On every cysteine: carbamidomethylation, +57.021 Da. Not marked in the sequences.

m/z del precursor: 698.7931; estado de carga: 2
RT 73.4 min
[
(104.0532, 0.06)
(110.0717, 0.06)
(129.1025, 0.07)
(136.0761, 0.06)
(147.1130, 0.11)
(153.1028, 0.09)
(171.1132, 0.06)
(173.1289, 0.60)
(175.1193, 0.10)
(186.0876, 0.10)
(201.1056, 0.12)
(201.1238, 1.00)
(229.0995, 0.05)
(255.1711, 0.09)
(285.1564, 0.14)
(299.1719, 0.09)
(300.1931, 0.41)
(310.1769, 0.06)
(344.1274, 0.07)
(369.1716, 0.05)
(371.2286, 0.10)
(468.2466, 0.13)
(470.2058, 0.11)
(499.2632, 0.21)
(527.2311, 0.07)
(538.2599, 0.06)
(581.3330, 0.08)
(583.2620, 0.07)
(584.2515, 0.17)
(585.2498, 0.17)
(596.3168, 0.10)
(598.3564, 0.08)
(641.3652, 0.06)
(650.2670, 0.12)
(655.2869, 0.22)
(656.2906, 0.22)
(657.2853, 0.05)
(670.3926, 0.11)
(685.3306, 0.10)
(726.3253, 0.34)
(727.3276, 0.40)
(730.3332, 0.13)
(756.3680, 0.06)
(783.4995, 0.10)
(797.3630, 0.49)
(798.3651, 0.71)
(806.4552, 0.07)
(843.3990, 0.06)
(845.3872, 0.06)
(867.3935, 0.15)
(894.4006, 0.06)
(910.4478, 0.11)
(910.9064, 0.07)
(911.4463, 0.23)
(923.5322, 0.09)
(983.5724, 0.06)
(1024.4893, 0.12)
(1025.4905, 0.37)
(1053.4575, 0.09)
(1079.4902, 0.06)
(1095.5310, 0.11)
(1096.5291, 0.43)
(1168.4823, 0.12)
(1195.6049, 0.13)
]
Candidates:
1. PMDGEHFCFTR (very likely)
Modified residues: only the fixed ones
Monoisotopic mass: 1395.5700 Da
Explained intensity: 12%
Backbone bonds with an ion: 7 of 10
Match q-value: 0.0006
Source protein: Aldehyde dehydrogenase X, mitochondrial (Aldh1b1, Q9CZS1)
Position in protein: 164-174
Taxon: Mus musculus
Ion assignments: 104.0532 = Imm-M; 110.0717 = Imm-H; 175.1193 = y(1); 201.1056 = a(2); 229.0995 = b(2); 344.1274 = b(3); 527.2311 = y(8)^2+; 583.2620 = y(4); 650.2670 = y(10)^2+; 730.3332 = y(5); 867.3935 = y(6); 1053.4575 = y(8); 1168.4823 = y(9)

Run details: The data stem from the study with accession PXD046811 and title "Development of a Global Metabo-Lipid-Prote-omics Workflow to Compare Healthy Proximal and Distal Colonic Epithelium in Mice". This one is from Mus musculus. The peptides result from digestion with trypsin. MS2 spectra: HCD, acquired on Q Exactive HF-X.